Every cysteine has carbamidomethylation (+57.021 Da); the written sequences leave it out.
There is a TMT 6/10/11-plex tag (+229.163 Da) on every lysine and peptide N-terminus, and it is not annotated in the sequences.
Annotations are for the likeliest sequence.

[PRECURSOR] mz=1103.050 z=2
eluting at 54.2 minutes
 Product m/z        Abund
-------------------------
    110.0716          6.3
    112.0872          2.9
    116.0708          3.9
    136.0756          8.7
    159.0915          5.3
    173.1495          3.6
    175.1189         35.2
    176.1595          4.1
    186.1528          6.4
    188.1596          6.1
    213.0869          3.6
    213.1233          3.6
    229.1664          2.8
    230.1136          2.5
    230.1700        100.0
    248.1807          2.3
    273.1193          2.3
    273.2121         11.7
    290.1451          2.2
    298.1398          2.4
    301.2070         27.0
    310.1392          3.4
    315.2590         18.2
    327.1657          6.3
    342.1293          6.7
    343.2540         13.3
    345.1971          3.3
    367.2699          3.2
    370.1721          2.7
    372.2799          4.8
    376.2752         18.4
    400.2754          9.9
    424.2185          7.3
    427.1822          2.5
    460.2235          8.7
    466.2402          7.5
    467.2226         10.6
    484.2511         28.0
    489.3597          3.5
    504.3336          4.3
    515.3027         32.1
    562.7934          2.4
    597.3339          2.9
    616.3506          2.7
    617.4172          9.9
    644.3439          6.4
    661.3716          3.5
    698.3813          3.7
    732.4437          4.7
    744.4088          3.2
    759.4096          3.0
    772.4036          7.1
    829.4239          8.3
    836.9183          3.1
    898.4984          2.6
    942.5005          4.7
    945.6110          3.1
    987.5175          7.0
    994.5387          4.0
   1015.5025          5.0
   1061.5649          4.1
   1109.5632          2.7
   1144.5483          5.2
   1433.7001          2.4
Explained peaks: 175.1189: y1, 290.1451: y2, 484.2511: y4, 597.3339: y5, 698.3813: y6, 898.4984: y8, 1061.5649: y9, 1433.7001: y12, 301.2070: b1, 400.2754: b2, 515.3027: b3, 644.3439: b4, 772.4036: b5, 829.4239: b6, 1015.5025: b7, 1144.5483: b8, 273.1193: y2-NH3, 370.1721: y3-NH3, 466.2402: y4-H2O, 467.2226: y4-NH3, 273.2121: a1, 372.2799: a2, 616.3506: a4, 744.4088: a5, 213.0869: internal PD, 310.1392: internal PPD, 112.0872: imm R-NH3, 136.0756: imm Y, 159.0915: imm W, 230.1700: intact tag
Sequence: AVDEQGWEYSITIPPDR
P(correct): 99%
Modified residues: only the fixed ones
Theoretical neutral mass: 2204.0953 Da
Bonds covered: 14 of 16
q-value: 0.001
Protein: Dysferlin (Dysf, Q9ESD7)
Protein positions: 1016-1032
Taxon: Mus musculus
Order taken from the database: S10-I11

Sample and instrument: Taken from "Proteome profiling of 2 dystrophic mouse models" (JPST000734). The specimen is from Mus musculus. Sample conditions: strain: C57BL/6 background; material: tibialis anterior muscle; health: mixed: healthy and Duchenne muscular dystrophy models; time: 16 weeks of age; multiplexed genotypes: wild type, mdx, mdx52 (3 mice each); fraction: IEF fraction 08. Enzyme used for proteolysis: trypsin. Acquisition: HCD on Q Exactive.